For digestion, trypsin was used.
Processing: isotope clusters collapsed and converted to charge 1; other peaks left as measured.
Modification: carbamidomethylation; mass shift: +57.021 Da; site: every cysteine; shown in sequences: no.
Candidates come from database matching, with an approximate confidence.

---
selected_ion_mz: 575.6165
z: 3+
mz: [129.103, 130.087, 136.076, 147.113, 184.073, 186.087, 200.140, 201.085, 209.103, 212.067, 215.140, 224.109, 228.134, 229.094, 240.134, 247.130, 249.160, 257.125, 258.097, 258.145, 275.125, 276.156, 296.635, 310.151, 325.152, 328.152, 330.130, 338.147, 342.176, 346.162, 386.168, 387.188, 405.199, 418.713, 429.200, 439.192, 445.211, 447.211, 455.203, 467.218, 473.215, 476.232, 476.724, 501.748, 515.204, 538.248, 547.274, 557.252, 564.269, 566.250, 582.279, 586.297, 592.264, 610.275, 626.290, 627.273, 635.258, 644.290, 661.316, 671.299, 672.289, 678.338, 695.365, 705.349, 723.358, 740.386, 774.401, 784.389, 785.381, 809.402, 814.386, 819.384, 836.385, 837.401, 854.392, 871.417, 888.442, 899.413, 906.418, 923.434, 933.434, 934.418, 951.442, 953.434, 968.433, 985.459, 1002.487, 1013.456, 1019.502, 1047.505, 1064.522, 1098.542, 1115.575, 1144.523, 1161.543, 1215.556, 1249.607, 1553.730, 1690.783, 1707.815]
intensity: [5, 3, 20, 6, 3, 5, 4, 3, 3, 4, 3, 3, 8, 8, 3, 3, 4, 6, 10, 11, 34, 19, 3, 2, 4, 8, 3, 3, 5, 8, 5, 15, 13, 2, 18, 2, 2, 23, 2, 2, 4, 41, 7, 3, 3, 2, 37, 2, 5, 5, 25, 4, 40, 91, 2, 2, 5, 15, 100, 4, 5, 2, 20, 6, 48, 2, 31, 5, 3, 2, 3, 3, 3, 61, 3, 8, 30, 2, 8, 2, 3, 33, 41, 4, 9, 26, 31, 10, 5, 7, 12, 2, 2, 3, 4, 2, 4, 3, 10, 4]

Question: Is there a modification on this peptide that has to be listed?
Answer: No modification to report.

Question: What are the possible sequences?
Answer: HHATYINNLNAAEEK, 0.99

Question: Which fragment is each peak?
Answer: 129.103 is y_1-H2O; 130.087 is y_1-NH3; 136.076 is immonium Y; 147.113 is y_1; 186.087 is internal-NA; 200.140 is internal-IN-CO; 209.103 is internal-HA; 224.109 is b_4 2+; 228.134 is internal-IN; 229.094 is internal-NN; 247.130 is a_2; 257.125 is internal-NAA; 258.145 is y_2-H2O; 275.125 is b_2; 276.156 is y_2; 296.635 is b_5-H2O 2+; 310.151 is internal-HAT; 328.152 is b_3-H2O; 330.130 is internal-AEE; 342.176 is internal-INN; 346.162 is b_3; 386.168 is internal-NAAE; 387.188 is y_3-H2O; 405.199 is y_3; 429.200 is b_4-H2O; 447.211 is b_4; 467.218 is b_8-H2O 2+; 473.215 is internal-HATY; 476.232 is y_4; 501.748 is y_9 2+; 547.274 is y_5; 582.279 is a_5; 592.264 is b_5-H2O; 610.275 is b_5; 644.290 is y_6-NH3; 661.316 is y_6; 695.365 is a_6; 705.349 is b_6-H2O; 723.358 is b_6; 774.401 is y_7; 785.381 is y_14-H2O 2+; 809.402 is a_7; 819.384 is b_7-H2O; 837.401 is b_7; 871.417 is y_8-NH3; 888.442 is y_8; 933.434 is b_8-H2O; 934.418 is b_8-NH3; 951.442 is b_8; 985.459 is y_9-NH3; 1002.487 is y_9; 1047.505 is b_9-NH3; 1064.522 is b_9; 1098.542 is y_10-NH3; 1115.575 is y_10; 1161.543 is b_10-NH3; 1249.607 is b_11

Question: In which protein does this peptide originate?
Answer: Superoxide dismutase (LOC118271586, A0A9R0D7K3, Spodoptera frugiperda), residues 46 to 60 (not unique: other genes encoding it, 2).

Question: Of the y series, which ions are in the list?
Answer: y1, y2, y3, y4, y5, y6, y7, y8, y9 and y10.

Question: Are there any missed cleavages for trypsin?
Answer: None were missed.